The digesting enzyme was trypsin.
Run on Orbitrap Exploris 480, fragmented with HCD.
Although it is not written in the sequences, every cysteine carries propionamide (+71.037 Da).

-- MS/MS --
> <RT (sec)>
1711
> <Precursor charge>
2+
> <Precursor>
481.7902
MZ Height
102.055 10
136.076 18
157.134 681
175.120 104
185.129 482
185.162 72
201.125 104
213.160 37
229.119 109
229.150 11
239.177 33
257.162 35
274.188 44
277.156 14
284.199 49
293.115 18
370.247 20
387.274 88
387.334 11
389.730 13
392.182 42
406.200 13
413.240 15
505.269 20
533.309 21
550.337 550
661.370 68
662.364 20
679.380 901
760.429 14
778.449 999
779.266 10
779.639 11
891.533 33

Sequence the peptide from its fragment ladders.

The neutral mass of the precursor (m/z 481.7902, 2+) is 961.566 Da.

We read the y series from the C-terminus, starting from water plus a proton (19.018):
y1 175.120: +156.102 = R
y2 274.188: +99.068 = V
y3 387.274: +113.086 = L/I
y4 550.337: +163.063 = Y
y5 679.380: +129.043 = E
y6 778.449: +99.069 = V
y7 891.533: +113.084 = L/I
From the last y ion to the whole peptide (MH+): 71.04 = A

b series from the N-terminal end, starting value H+ (1.007):
b2 185.129: +184.122 = possibly A + L/I (order not shown)
b3 284.199: +99.070 = V
b4 413.240: +129.041 = E

We match the spectrum to ALVEYIVR, calculated mass 961.560 Da. The mass differences alone cannot distinguish L from I.

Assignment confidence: 0.99
Fragment annotation: 102.055 imm(E), 136.076 imm(Y), 157.134 a2, 175.120 y1, 185.129 b2, 201.125 internal VE-CO, 213.160 internal LV, 229.119 internal VE, 257.162 y2-NH3, 274.188 y2, 277.156 internal YI, 284.199 b3, 293.115 internal EY, 370.247 y3-NH3, 387.274 y3, 389.730 y6^2+, 392.182 internal VEY, 406.200 internal EYI, 413.240 b4, 505.269 internal LVEY, 533.309 y4-NH3, 550.337 y4, 661.370 y5-H2O, 679.380 y5, 778.449 y6, 891.533 y7